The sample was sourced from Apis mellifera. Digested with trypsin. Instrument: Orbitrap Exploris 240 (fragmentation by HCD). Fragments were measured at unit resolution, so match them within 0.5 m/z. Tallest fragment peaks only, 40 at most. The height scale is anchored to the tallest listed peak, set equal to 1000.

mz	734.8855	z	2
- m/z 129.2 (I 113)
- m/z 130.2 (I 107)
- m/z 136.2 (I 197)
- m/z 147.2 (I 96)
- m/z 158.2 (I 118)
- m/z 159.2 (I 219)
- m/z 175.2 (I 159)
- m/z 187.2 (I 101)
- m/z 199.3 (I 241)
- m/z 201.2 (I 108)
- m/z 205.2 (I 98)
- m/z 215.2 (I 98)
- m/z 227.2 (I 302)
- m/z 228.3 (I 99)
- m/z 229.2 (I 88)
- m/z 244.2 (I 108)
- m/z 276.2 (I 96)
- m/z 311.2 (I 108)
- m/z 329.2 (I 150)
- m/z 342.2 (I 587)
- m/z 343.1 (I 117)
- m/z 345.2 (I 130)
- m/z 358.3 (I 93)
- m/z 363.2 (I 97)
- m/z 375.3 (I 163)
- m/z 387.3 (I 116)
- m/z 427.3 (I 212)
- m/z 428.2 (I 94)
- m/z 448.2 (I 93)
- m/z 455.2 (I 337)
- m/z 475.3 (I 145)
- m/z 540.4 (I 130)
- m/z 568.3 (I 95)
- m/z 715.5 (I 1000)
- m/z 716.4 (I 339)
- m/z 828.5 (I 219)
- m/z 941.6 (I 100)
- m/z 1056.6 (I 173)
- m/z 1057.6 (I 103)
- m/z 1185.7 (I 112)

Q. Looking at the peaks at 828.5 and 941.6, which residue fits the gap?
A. The observed gap, 113.1, agrees with the residue mass of leucine or isoleucine (L/I), 113.1.

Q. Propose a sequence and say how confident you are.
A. SVPEDLLPQDSIR
Confidence in the match: 99%

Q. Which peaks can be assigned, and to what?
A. 715.5 -> y6; 716.4 -> y6 M+1; 828.5 -> y7; 159.2 -> a2; 1056.6 -> y9; 375.3 -> y3; 175.2 -> y1; 158.2 -> y1-NH3; 1185.7 -> y10; 1057.6 -> y9 M+1; 187.2 -> b2; 941.6 -> y8; 358.3 -> y3-NH3 or y6^2

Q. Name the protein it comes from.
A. Pre-mRNA-processing factor 19 (408750, A0A7M7R4T2), residues 193 to 205.

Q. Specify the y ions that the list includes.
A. y1, y3, y6, y7, y8, y9 and y10.